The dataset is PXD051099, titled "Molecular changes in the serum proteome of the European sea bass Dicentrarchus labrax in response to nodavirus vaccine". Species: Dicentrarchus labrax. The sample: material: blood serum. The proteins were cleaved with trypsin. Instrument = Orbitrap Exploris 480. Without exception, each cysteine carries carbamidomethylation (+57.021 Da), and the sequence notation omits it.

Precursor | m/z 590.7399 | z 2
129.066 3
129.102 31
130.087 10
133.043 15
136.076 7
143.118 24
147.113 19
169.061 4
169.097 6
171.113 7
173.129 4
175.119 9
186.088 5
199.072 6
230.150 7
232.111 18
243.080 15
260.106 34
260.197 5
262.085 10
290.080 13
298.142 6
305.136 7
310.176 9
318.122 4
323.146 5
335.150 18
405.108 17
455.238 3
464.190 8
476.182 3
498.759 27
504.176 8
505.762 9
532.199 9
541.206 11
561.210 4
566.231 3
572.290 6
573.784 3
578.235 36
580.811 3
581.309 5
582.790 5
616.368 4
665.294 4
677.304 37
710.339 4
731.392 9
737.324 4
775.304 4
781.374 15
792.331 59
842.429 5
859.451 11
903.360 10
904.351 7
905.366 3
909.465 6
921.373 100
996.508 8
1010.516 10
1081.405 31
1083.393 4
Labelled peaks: 175.119 y1 +R, 335.150 y2 +C, 464.190 y3 +E, 578.235 y4 +N, 677.304 y5 +V, 792.331 y6 +D, 921.373 y7 +E, 1081.405 y8 +C, 541.206 y8^2+, 260.106 b2 +VC, 504.176 b4 +ED, 318.122 y2-NH3, 561.210 y4-NH3, 775.304 y6-NH3, 903.360 y7-H2O, 904.351 y7-NH3, 532.199 y8-H2O^2+, 232.111 a2, 476.182 a4, 262.085 int CE-CO, 290.080 int CE, 405.108 int CED, 133.043 immonium C(cam)
Proposed peptides:
* VCEDVNECR - 99%
Molecular formula: C44H73N15O19S2 | Calculated mass: 1179.4649 Da | Intensity explained: 58% | Bond coverage: 8 of 8 | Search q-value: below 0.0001 | Organism: Dicentrarchus labrax | Measured neutral mass: 1179.465 Da
Probable co-eluting peptide: AVTKADEGVYK (2+), giving 147.113 y1, 171.113 b2, 310.176 y2, 710.339 y6, 781.374 y7, 909.465 y8, 1010.516 y9